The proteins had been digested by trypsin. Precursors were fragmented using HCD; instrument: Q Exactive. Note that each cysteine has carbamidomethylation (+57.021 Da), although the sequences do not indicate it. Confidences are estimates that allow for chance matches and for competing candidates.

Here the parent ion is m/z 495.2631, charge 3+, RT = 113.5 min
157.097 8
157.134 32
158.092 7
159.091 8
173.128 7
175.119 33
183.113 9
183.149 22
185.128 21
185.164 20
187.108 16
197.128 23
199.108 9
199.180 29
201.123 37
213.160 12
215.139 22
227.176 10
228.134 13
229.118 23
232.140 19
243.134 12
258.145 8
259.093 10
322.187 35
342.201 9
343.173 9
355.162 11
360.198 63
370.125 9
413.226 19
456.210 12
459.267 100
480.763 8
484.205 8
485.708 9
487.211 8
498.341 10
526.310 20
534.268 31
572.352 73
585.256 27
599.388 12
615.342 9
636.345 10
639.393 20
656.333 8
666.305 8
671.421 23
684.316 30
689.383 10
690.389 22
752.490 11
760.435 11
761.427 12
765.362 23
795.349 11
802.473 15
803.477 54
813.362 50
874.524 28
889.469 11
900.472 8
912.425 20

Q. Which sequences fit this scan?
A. TPQEEVEVLVQGR
Assignment confidence: secure, 99%

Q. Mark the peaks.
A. 459.267: y4 | 572.352: y5 | 360.198: y3 | 813.362: b7 | 175.119: y1 | 684.316: b6 | 585.256: b5 | 671.421: y6 | 912.425: b8 | 232.140: y2 | 456.210: b4 | 355.162: PQE internal | 795.349: b7-H2O | 199.108: b2 | 342.201: EVL internal | 343.173: y3-NH3 | 484.205: PQEE internal | 666.305: b6-H2O | 158.092: y1-NH3

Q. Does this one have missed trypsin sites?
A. It has none.

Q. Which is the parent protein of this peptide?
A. Flagellar motor switch protein FliM (aq_1238, O67283), residues 148 to 160.

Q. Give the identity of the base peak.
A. m/z 459.267 is assigned as y4, that is, the last 4 residues (VQGR), charge 1+.